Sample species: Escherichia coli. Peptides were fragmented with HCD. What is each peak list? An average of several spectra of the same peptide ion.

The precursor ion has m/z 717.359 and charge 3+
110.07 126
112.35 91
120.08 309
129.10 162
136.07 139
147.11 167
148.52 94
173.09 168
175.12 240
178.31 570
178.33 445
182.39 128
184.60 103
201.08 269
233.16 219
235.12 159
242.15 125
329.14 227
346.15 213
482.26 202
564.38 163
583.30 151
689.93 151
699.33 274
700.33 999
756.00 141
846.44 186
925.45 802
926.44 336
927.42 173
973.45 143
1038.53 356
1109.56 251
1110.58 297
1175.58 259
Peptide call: AEQLEENVQALN[Deamidated]NLTFSTK
Confidence: 0.60
Other candidates: AEQLEENVQALNN[Deamidated]LTFSTK, 0.40
Source protein: L-glyceraldehyde 3-phosphate reductase (gpr, Q46851)
Residues: 305-323
Protein's organism: Escherichia coli
What each peak is for the first candidate:
y8: 925.45
y9: 1038.53
y8 M+1: 926.44
Imm-F: 120.08
y10 M+1: 1110.58
b2: 201.08
y10: 1109.56
b3: 329.14
y4: 482.26
a2: 173.09
y1: 147.11
y1-H2O: 129.10
y5: 583.30
internal QL: 242.15